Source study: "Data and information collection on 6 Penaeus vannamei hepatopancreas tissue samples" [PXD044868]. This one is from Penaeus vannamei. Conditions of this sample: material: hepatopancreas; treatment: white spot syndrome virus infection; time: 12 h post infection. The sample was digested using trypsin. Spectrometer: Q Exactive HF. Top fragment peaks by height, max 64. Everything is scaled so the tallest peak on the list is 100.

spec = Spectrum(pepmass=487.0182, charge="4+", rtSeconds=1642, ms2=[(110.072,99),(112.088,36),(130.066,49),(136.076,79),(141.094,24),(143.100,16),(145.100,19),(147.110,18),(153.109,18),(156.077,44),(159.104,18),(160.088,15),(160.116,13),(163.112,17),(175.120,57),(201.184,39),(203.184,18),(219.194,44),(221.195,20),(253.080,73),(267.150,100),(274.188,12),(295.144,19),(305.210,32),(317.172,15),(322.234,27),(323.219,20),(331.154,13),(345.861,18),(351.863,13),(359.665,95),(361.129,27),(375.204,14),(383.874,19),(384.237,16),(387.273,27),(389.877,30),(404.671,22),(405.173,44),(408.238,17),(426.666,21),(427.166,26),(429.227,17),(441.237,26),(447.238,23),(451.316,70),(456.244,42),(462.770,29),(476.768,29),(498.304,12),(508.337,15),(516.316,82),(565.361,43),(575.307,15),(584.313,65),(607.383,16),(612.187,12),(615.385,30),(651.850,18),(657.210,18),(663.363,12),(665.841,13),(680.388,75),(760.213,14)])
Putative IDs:
* [iTRAQ8plex]-ERPQHTNYVELVR - 0.99
Molecular formula: C78[13C]7H137N26[15N]O25
Error: -2.4 ppm
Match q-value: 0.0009
From protein: tRNA (cytosine(34)-C(5))-methyltransferase (C7M84_023364, A0A3R7PE78)
Position in protein: 50-62
Organism: Penaeus vannamei
Order taken from the database: E1-Q4
Assignments: immonium H 110.072 | y(4) 516.316 | immonium Y 136.076 | b(7)++ 584.313 | y(1) 175.120 | immonium R-NH3 112.088 | y(5) 615.385 | b(7)+++ 389.877 | b(5)++ 476.768 | y(3) 387.273 | b(4)++ 408.238 | b(7)-H2O++ 575.307 | b(8)++ 665.841 | b(6)+++ 351.863 | y(4)-H2O 498.304 | y(2) 274.188